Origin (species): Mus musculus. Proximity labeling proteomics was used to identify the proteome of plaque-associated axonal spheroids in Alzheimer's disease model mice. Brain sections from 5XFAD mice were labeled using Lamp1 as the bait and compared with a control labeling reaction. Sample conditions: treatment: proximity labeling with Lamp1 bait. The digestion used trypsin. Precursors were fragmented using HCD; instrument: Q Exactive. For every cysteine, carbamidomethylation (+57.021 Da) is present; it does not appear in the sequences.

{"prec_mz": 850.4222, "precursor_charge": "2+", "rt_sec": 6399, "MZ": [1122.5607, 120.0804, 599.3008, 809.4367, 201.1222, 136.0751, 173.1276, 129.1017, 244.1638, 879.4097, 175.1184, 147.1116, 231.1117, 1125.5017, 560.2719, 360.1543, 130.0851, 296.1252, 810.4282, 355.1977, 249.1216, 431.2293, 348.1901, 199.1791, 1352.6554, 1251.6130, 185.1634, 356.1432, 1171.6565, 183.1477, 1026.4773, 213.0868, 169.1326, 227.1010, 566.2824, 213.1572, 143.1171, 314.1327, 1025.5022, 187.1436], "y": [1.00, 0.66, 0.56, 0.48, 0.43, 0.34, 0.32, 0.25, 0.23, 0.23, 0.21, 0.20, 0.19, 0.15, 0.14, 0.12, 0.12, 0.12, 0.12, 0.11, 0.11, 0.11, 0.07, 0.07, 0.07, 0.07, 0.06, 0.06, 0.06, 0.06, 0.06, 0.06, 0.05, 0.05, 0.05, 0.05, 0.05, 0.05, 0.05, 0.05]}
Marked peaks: [(147.1116, "y1+"), (244.1638, "y2+"), (599.3008, "y5+"), (809.4367, "y7+"), (1025.5022, "y9+"), (1122.5607, "y10+"), (1251.6130, "y11+"), (1352.6554, "y12+"), (201.1222, "b2+"), (348.1901, "b3+"), (129.1017, "y1-H2O+"), (130.0851, "y1-NH3+"), (355.1977, "y3-H2O+"), (431.2293, "b4-H2O+"), (560.2719, "b5-H2O+"), (173.1276, "a2+"), (227.1010, "internal-EP"), (231.1117, "internal-FT-H2O"), (249.1216, "internal-FT"), (296.1252, "internal-EPS-H2O"), (314.1327, "internal-EPS"), (356.1432, "internal-PEE"), (566.2824, "internal-PLPEE"), (120.0804, "immonium F")]
Peptide: SLFTEPSEPLPEEPK (prob. 99%)
Modified residues: none
Calculated monoisotopic mass: 1698.8352 Da
Precursor mass error: -3.2 ppm
Intensity explained: 76%
Source protein: Probable proton-coupled zinc antiporter SLC30A3 (Slc30a3, P97441)
Residues: 32-46
Taxon: Mus musculus
Precursor neutral mass: 1698.830 Da
Order not fixed by the main ion series: S1-L2, S7-E8, P9-L10, P11-E13